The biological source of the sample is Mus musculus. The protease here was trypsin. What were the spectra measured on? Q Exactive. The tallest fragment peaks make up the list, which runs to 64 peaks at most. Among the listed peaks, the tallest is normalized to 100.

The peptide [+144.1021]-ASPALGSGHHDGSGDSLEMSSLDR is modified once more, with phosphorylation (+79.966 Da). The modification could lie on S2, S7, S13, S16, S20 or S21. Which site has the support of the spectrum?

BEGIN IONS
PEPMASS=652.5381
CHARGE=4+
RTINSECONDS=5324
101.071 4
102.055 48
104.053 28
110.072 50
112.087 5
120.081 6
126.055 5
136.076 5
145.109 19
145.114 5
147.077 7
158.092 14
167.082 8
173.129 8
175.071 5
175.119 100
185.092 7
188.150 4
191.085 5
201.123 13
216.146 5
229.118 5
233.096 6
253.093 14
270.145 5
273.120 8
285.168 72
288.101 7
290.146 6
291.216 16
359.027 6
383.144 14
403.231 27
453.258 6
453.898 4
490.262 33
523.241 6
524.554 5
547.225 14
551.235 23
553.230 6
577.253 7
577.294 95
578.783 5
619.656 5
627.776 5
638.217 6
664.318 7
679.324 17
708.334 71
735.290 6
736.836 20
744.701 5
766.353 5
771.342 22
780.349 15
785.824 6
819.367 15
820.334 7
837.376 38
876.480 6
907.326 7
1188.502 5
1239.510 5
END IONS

The fragment evidence, b2+ at 383.144, b4+ at 551.235 and b5+ at 664.318, agrees with S2 but not with S7. S2 fits b2+ at 383.144, b4+ at 551.235 and b5+ at 664.318; the alternative, S13, fails to. Modification at S2 explains b2+ at 383.144, b4+ at 551.235 and b5+ at 664.318; modification at S16 does not. The modified site is S2, giving [+144.1021]-AS[+79.9663]PALGSGHHDGSGDSLEMSSLDR.

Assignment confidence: confident, 99%
Annotated peaks: 102.055 imm. E | 104.053 imm. M | 110.072 imm. H | 112.087 imm. R-NH3 | 145.109 cleaved tag | 147.077 internal-SS-CO | 158.092 y1-NH3+ | 173.129 internal-SL-CO | 175.071 internal-SS | 175.119 y1+ | 188.150 a1+ | 201.123 internal-SL | 216.146 b1+ | 229.118 internal-LD | 253.093 internal-HD | 273.120 y2-NH3+ | 285.168 b2-H3PO4+ | 290.146 y2+ | 383.144 b2+ | 403.231 y3+ | 453.258 b4-H3PO4+ | 490.262 y4+ | 523.241 a4+ | 551.235 b4+ | 553.230 b16+++ | 577.294 y5+ | 578.783 b11-H3PO4++ | 627.776 b11++ | 664.318 b5+ | 679.324 b14-H3PO4++ | 708.334 y6+ | 736.836 b15-H3PO4++ | 780.349 b16-H3PO4++ | 785.824 b15++ | 819.367 y7-H2O+ | 820.334 b16-H2O++ | 837.376 y7+